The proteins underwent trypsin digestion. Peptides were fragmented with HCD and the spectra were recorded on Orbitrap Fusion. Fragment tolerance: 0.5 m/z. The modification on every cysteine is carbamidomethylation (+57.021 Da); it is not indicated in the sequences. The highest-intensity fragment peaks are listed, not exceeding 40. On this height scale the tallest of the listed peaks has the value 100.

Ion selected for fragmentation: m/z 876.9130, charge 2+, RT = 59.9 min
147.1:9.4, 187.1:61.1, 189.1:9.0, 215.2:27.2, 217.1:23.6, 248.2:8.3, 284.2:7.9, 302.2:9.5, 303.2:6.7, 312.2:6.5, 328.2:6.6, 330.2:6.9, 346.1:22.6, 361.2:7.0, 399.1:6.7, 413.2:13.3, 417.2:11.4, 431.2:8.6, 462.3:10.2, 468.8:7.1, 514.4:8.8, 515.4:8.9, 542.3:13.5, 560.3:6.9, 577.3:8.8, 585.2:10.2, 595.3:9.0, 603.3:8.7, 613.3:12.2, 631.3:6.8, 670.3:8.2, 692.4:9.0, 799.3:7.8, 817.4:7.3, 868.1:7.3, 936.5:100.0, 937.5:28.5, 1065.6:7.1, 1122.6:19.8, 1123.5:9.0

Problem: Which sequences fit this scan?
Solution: TLSEEAGEPFDDTLTK (confident, 99%)

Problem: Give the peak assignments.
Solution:
147.1	y1
187.1	a2
215.2	b2
248.2	y2
284.2	b3-H2O
302.2	b3
361.2	y3
413.2	b4-H2O
431.2	b4
462.3	y4
468.8	y8++
542.3	b5-H2O
560.3	b5
577.3	y5
603.3	a6
613.3	b6-H2O
631.3	b6
670.3	b7-H2O
692.4	y6
799.3	b8-H2O
817.4	b8
868.1	parent-H2O++
936.5	y8
937.5	y8 13C
1065.6	y9
1122.6	y10
1123.5	y10 13C

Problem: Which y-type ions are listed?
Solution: y1, y2, y3, y4, y5, y6, y8, y9 and y10.